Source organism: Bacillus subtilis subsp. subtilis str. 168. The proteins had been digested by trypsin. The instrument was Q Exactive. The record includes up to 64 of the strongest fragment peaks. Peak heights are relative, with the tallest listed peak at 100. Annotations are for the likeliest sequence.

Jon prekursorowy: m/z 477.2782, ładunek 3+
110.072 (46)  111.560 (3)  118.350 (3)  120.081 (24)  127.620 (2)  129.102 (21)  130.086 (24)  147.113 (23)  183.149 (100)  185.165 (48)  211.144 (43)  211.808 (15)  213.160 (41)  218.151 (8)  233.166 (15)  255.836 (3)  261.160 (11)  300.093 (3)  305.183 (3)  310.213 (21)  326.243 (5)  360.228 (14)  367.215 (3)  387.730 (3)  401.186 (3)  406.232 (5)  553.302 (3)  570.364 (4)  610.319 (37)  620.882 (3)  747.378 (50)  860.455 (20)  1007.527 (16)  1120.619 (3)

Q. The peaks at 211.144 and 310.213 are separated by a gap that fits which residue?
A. For a gap of 99.069, the match is valine (V), with residue mass 99.068.

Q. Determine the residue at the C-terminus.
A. Lysine, i.e. K.

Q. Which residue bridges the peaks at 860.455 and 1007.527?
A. The spacing comes out at 147.072. That corresponds to phenylalanine (F), residue mass 147.068.

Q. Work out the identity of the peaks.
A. 147.11 y1 | 218.15 y2 | 305.18 y3 | 406.23 y4 | 553.30 y5 | 610.32 y6 | 747.38 y7 | 860.46 y8 | 1007.53 y9 | 1120.62 y10 | 211.14 b2 | 310.21 b3 | 570.36 b5 | 129.10 y1-H2O | 130.09 y1-NH3 | 183.15 a2 | 185.17 internal LV-CO | 213.16 internal LV | 233.17 internal IF-CO | 261.16 internal IF | 326.24 internal LVI | 360.23 internal VIF | 110.07 imm(H) | 120.08 imm(F)

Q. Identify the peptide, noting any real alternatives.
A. PLVIFIHGFTSAK
Reliability: 99%

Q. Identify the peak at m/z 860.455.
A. mz=860.455; ion=y8; description=the last 8 residues (IHGFTSAK), charge 1+

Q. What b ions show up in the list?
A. b2, b3 and b5.

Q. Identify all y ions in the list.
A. y1, y2, y3, y4, y5, y6, y7, y8, y9 and y10.